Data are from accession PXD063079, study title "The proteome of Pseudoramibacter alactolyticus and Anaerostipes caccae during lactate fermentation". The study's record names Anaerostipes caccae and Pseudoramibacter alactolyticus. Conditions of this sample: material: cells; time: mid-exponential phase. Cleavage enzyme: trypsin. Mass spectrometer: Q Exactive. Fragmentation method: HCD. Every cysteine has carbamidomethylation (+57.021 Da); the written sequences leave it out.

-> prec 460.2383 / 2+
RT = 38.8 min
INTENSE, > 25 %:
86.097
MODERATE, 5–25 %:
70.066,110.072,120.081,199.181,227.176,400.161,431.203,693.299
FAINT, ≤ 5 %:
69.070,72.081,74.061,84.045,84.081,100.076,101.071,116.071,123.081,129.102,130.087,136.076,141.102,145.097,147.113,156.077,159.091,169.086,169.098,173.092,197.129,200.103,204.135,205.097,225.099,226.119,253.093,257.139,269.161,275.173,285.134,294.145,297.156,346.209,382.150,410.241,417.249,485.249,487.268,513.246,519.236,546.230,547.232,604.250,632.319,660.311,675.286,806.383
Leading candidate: ILFDHFGA 0.99
Modifications: none
Chemical formula: C45H62N10O11
Precursor mass error: +2.3 ppm
Intensity explained: 68%
Bond coverage: 5 of 7
Protein match: GroES-like protein (ANACAC_00867, B0MBE0)
Protein positions: 421-428
Species: Anaerostipes caccae
Order taken from the database: F6-A8
Ion assignments: 294.145 y3+ +FGA | 431.203 y4+ +H | 546.230 y5+ +D | 693.299 y6+ +F | 806.383 y7+ +L | 227.176 b2+ +IL | 675.286 y6-H2O+ | 199.181 a2+ | 205.097 internal FG | 225.099 internal DH-CO | 253.093 internal DH | 257.139 internal HF-CO | 285.134 internal HF | 400.161 internal FDH | 513.246 internal LFDH | 547.232 internal FDHF | 86.097 imm. L/I | 110.072 imm. H | 120.081 imm. F